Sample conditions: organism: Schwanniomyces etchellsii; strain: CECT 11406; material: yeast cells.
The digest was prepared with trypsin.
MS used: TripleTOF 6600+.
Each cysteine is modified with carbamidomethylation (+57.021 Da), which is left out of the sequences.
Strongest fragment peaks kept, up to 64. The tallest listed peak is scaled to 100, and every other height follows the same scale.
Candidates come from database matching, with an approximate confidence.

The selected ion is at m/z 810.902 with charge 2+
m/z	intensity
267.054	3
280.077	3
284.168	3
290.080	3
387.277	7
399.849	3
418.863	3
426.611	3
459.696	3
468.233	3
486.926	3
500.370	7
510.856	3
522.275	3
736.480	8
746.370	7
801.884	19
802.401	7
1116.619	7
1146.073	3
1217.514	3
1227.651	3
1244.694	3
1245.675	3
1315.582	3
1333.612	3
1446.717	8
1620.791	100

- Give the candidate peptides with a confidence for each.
  ECSQNEHHVLVLR [firm, 99%]

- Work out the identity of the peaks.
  {"290.080": "b2", "387.277": "y3", "736.480": "y6", "746.370": "y12++", "801.884": "p-H2O++", "802.401": "p-NH3++", "1116.619": "y9", "1217.514": "b10-NH3", "1227.651": "y10-NH3", "1244.694": "y10", "1315.582": "b11-H2O", "1333.612": "b11", "1620.791": "p"}

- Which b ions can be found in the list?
  b2 and b11.

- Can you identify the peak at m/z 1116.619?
  It is y9 at m/z 1116.619: the last 9 residues (NEHHVLVLR), charge 1+.